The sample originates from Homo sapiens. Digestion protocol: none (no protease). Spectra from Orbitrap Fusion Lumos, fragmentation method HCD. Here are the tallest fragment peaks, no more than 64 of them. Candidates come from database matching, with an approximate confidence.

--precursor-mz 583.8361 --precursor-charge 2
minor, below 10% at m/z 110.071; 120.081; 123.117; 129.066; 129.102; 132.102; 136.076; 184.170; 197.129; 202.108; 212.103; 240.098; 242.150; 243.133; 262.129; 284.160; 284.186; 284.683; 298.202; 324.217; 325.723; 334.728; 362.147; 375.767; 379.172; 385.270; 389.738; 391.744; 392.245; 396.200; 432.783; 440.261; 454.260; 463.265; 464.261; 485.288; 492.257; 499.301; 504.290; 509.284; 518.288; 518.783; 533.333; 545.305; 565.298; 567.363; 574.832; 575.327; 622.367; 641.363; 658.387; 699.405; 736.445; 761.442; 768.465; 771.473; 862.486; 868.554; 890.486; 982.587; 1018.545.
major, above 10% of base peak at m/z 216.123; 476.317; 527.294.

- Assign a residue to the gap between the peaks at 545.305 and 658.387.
  A gap of 113.082 fits leucine or isoleucine (L/I), residue mass 113.084.

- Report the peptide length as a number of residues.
  The peptide has 9 residues.

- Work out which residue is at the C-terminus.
  L/I = leucine or isoleucine.

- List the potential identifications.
  [-17.0265]-QQRLIREQI
Chance of being right: 99%

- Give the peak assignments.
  {"y1": 132.102, "y4": 545.305, "y5": 658.387, "y6": 771.473, "b2": 240.098, "b3": 396.200, "b4": 509.284, "b5": 622.367, "b6++": 389.738, "b7++": 454.260, "b8++": 518.288, "y2-H2O": 242.150, "y2-NH3": 243.133, "y4-H2O": 527.294, "y5-NH3": 641.363, "b3-NH3": 379.172, "b4-NH3": 492.257, "b6-NH3": 761.442, "b7-NH3": 890.486, "b8-NH3": 1018.545, "a2": 212.103, "precursor-H2O++": 574.832, "precursor-NH3++": 575.327}

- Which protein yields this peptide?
  DnaJ homolog subfamily C member 17 (DNAJC17, Q9NVM6), residues 142 to 150.

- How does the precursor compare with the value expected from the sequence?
  Error +0.8 ppm vs. calculated m/z 583.8357.